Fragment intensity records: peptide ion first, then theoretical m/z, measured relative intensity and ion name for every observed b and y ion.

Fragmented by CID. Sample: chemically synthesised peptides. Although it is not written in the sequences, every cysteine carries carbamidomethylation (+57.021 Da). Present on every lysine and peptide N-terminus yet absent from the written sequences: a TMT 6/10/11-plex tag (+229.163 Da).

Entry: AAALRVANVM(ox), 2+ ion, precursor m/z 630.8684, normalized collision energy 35
301.207; 14 (b1)
372.244; 14 (b2)
443.282; 14 (b3)
498.811; 57 (b8^2+)
548.345; 100 (b9^2+)
556.366; 43 (b4)
960.530; 14 (y9)

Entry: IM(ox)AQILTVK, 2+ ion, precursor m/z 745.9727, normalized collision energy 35
343.254; 38 (b1)
376.276; 81 (y1)
475.344; 34 (y2)
490.290; 15 (b2)
561.327; 10 (b3)
574.849; 3 (y8^2+)
576.392; 58 (y3)
689.476; 100 (y4)
802.469; 73 (b5)
915.553; 42 (b6)
930.619; 23 (y6)
1001.656; 29 (y7)
1016.601; 26 (b7)
1115.670; 24 (b8)
1148.691; 32 (y8)

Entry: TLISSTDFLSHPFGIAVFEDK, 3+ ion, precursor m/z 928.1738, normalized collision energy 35
331.218; 4 (b1)
376.276; 32 (y1)
444.302; 9 (b2)
491.303; 13 (y2)
557.386; 17 (b3)
620.345; 15 (y3)
644.418; 7 (b4)
676.377; 24 (y10^2+)
716.388; 19 (b11^2+)
731.450; 6 (b5)
744.906; 5 (y11^2+)
764.914; 2 (b12^2+)
767.414; 49 (y4)
788.422; 8 (y12^2+)
832.498; 5 (b6)
838.448; 18 (b13^2+)
844.964; 5 (y13^2+)
866.482; 52 (y5)
918.498; 14 (y14^2+)
937.519; 35 (y6)
947.525; 47 (b7)
959.020; 36 (b16^2+)
976.012; 6 (y15^2+)
1008.554; 30 (b17^2+)
1026.536; 2 (y16^2+)
1050.603; 11 (y7)
1070.052; 2 (y17^2+)
1082.088; 9 (b18^2+)
1094.593; 19 (b8)
1107.625; 24 (y8)
1113.568; 9 (y18^2+)
1146.609; 9 (b19^2+)
1170.110; 4 (y19^2+)
1204.123; 28 (b20^2+)
1207.677; 30 (b9)
1226.652; 5 (y20^2+)
1254.693; 12 (y9)
1294.709; 36 (b10)
1351.746; 100 (y10)
1431.768; 14 (b11)
1488.805; 3 (y11)
1575.837; 2 (y12)

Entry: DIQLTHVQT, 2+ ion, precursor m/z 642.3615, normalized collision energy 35
248.124; 5 (y2)
345.197; 2 (b1)
347.193; 2 (y3)
458.281; 2 (b2)
469.269; 59 (b6^2+)
484.251; 6 (y4)
518.803; 54 (b7^2+)
582.832; 100 (b8^2+)
585.299; 5 (y5)
586.340; 7 (b3)
698.383; 5 (y6)
699.424; 10 (b4)
800.472; 20 (b5)
937.530; 13 (b6)
939.526; 2 (y8)
1036.599; 15 (b7)

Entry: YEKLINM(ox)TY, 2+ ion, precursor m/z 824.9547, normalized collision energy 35
283.129; 2 (y2)
393.234; 9 (b1)
430.164; 3 (y3)
496.813; 34 (b4^2+)
522.276; 22 (b2)
544.207; 6 (y4)
553.355; 58 (b5^2+)
610.376; 82 (b6^2+)
657.291; 3 (y5)
683.894; 69 (b7^2+)
734.418; 100 (b8^2+)
770.375; 14 (y6)
879.534; 13 (b3)
992.618; 21 (b4)
1105.702; 47 (b5)
1127.633; 14 (y7)
1219.745; 10 (b6)
1256.676; 9 (y8)
1366.781; 1 (b7)